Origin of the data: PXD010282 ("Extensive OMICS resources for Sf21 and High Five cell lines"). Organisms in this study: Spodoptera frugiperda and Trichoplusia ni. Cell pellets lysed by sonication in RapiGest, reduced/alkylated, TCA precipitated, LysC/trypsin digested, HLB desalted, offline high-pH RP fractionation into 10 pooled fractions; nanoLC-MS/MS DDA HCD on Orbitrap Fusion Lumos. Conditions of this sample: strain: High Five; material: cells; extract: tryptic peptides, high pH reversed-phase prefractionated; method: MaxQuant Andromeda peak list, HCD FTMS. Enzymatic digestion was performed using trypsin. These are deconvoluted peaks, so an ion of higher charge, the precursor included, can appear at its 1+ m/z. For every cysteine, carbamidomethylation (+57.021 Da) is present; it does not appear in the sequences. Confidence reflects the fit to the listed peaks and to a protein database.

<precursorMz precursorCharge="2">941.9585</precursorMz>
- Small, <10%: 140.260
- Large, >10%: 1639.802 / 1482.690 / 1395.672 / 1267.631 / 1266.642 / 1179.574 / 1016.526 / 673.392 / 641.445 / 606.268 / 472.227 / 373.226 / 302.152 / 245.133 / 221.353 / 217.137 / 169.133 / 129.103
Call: LMGVSESYDLDENVLAK
Confidence: near certain, 99%
Competing matches: -
Mods: none; Molecular formula: C81H131N19O30S; Calculated mass: 1881.9030 Da; Bond coverage: 8 of 16; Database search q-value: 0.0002; From protein: Iron-sulfur cluster co-chaperone protein HscB, mitochondrial (LOC113494228, A0A7E5VJ95); Position in protein: 59-75
Matched peaks:
- y1-H2O, 129.103
- a2, 217.137
- b2, 245.133
- b3, 302.152
- y6, 673.392
- y9, 1016.526
- y10, 1179.574
- y11, 1266.642
- y12, 1395.672
- y13, 1482.690